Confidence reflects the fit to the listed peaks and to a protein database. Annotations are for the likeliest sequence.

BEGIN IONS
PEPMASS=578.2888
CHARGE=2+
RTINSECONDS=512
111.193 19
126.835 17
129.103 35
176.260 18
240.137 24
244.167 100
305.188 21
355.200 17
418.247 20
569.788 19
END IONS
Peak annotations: 244.167 is y2 +PK, 240.137 is b2 +(pyro)-QK, 129.103 is y1-H2O, 355.200 is y3-H2O
Best candidate: (pyro)-QKENNSVEPK
Confidence in the match: 60%
Other possibilities: nothing close

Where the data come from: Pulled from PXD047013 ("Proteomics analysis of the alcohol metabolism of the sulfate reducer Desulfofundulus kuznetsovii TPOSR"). organism=Desulfofundulus sp. TPOSR. Cell pellets sonicated in Tris-HCl, reduced (DTT), denatured (urea), alkylated (acrylamide), protein aggregation capture on magnetic beads, trypsin digestion, C8 cleanup; nanoLC C18 50 min gradient, Orbitrap Exploris 480 MS/MS, label-free quantification. Experimental condition: strain: TPOSR (DSM 110707); genome: GCF_011393055.1; material: cells; treatment: lactate (20 mM) as electron donor; time: mid-exponential phase. Protease for the digest: trypsin. The peptide ions were fragmented by HCD; the mass spectrometer was Orbitrap Exploris 480.